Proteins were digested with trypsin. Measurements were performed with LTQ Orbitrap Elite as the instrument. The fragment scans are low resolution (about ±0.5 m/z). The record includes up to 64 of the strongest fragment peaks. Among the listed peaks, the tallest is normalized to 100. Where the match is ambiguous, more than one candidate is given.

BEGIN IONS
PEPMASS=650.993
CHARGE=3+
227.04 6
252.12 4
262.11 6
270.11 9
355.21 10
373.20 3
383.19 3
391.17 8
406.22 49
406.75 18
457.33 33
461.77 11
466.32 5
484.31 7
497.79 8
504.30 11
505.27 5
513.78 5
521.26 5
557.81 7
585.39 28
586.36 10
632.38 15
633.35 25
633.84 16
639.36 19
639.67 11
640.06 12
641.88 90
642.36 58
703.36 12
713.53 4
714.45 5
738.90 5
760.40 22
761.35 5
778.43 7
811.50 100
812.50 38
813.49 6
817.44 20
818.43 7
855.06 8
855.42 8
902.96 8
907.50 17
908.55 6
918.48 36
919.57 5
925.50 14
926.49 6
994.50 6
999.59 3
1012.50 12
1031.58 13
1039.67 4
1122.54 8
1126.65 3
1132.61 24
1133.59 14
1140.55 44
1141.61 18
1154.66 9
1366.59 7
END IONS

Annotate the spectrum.
406.22,y_7++
457.33,y_4
497.79,b_8-H2O++
513.78,y_9++
585.39,y_5
586.36,y_5 isotope
714.45,y_6
738.90,b_12-H2O++
760.40,b_6-H2O
778.43,b_6
811.50,y_7
812.50,y_7 isotope
855.42,y_14++
907.50,b_7-H2O
925.50,b_7
926.49,b_7 isotope
994.50,b_8-H2O
1012.50,b_8
1122.54,b_9-H2O
1140.55,b_9
1141.61,b_9 isotope
1366.59,b_11

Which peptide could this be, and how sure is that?
EISREYFSQPEQPGRK
How sure: firm
Next best: -

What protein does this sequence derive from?
Ribonuclease E (rne, A0A1E7YPE7), residues 72 to 87.

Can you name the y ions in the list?
y4, y5, y6, y7, y9 and y14.

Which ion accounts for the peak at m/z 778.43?
m/z 778.43 = b_6; the first 6 residues (EISREY), charge 1+.